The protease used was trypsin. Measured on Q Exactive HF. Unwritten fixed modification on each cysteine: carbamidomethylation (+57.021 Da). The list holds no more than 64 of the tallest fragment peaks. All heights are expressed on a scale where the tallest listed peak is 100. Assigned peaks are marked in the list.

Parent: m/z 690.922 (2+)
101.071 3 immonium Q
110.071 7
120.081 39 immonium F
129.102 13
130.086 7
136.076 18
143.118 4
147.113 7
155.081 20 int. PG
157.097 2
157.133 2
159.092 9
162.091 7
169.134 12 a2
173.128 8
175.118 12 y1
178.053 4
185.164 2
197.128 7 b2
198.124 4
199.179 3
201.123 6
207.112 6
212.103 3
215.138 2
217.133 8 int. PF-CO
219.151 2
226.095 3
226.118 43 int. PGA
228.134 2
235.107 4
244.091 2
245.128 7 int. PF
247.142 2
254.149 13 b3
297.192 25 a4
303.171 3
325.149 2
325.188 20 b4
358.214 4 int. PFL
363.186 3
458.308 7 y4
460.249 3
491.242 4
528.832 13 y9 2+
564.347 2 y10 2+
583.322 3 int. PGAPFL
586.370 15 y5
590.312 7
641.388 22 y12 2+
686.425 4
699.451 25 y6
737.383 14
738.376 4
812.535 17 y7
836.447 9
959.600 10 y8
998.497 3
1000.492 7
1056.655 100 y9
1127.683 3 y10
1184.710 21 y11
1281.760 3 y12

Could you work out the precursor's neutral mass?
1379.829 Da, obtained as 2 × (m/z − 1.00728).

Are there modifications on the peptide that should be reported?
The answer is no.

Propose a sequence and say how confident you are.
1. VPGAPFLLQALVR, probability 0.99

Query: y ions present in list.
y1, y4, y5, y6, y7, y8, y9, y10, y11 and y12.